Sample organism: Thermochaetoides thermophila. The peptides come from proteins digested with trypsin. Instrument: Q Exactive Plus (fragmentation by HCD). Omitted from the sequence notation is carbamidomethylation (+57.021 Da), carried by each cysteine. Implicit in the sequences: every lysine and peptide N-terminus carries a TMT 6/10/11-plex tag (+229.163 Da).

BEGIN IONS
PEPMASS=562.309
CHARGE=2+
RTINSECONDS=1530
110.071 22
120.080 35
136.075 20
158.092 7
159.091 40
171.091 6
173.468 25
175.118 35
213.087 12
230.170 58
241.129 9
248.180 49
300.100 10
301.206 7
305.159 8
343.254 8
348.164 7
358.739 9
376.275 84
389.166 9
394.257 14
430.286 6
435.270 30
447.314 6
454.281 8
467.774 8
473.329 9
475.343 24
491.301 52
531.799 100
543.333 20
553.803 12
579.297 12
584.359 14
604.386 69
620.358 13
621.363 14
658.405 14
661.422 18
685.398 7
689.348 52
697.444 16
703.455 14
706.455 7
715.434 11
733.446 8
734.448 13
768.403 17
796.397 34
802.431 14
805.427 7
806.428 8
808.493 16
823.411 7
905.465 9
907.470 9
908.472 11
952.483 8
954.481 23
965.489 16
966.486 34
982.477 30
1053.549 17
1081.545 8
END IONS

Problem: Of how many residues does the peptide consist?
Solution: The peptide has 8 residues.

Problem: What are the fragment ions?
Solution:
ion	m/z
y1	175.118
y3	435.270
y7	823.411
b1	301.206
b5	689.348
b6	802.431
y1-NH3	158.092
y2-NH3	305.159
immonium F	120.080
intact tag	230.170

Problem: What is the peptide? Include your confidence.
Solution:
- AAMAN[+0.9840]IFR	probable, 90%